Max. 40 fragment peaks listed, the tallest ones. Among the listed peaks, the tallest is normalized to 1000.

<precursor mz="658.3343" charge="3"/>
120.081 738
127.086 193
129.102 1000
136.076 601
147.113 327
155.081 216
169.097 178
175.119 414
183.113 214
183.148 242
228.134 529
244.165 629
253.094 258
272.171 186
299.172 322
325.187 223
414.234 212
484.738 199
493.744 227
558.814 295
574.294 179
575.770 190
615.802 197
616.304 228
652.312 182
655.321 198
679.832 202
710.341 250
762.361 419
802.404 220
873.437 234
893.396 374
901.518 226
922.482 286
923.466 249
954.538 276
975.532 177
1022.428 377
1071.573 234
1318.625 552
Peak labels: {"175.12": "y1", "574.29": "y5", "762.36": "y7", "893.40": "y8", "575.77": "y10^2", "1318.63": "y12", "710.34": "y13^2", "802.40": "y15^2", "873.44": "y17^2", "228.13": "b2", "299.17": "b3"}
Best hit: LNAALATPAKEMGMGNVER
ID confidence: high, 99%
Chemical formula: C82H141N25O27S2 | Precursor error: -3.0 ppm | Intensity explained: 30% | Backbone bonds with an ion: 10 of 18 | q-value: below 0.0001 | Source protein: Midasin (MDN1, Q9NU22) | Protein's organism: Homo sapiens | Residues whose order the peaks leave open: L1-N2, L5-A6, P8-A9, K10-E11, G13-M14, G15-E18

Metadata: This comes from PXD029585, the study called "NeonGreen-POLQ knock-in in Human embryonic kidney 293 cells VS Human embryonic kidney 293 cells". The sample is from Homo sapiens. Experimental condition: strain: HEK-293T; material: nuclear extract; extract: mNeonGreen-Trap immunoprecipitation. The digesting enzyme was trypsin. Acquisition: HCD on Orbitrap Exploris 480.